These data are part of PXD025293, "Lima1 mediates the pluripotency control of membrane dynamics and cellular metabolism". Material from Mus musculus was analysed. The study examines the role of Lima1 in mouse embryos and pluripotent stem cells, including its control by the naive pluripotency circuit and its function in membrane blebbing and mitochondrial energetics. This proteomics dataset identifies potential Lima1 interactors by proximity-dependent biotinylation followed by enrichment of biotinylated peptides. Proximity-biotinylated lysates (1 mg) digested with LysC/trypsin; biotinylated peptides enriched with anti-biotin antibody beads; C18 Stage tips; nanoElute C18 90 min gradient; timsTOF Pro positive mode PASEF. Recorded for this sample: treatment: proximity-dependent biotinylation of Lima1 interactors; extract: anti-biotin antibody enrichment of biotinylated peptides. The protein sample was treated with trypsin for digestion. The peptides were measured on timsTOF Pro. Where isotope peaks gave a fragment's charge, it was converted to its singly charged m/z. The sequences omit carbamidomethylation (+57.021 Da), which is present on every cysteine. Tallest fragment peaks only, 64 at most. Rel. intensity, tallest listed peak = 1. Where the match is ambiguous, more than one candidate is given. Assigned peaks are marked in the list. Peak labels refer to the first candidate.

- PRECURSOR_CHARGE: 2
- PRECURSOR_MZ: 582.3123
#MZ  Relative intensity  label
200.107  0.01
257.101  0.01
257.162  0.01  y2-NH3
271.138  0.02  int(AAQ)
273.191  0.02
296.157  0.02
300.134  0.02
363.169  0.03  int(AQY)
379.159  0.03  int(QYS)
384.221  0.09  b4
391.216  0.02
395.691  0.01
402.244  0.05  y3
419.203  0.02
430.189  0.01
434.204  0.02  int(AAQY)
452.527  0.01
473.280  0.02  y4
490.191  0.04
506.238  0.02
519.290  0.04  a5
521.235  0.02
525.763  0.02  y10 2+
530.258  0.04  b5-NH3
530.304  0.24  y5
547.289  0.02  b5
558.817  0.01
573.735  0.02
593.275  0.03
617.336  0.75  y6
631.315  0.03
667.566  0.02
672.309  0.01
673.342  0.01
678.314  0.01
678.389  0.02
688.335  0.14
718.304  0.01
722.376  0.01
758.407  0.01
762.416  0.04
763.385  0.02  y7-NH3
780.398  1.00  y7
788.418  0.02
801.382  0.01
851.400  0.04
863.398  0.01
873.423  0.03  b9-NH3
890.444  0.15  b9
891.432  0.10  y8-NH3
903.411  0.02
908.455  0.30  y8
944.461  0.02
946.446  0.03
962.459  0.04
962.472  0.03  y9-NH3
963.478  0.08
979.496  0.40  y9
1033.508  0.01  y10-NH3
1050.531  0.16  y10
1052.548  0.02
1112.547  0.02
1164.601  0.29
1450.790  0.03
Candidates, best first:
#1 IAAQYSGAQVR (99%)
Calculated mass: 1162.6095 Da; Precursor mass error: +0.5 ppm; Matched intensity: 74%; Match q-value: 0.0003; Protein: Elongation factor 1-gamma (Eef1g, Q9D8N0); Location: 20-30; Species: Mus musculus; Order not fixed by the main ion series: V10-R11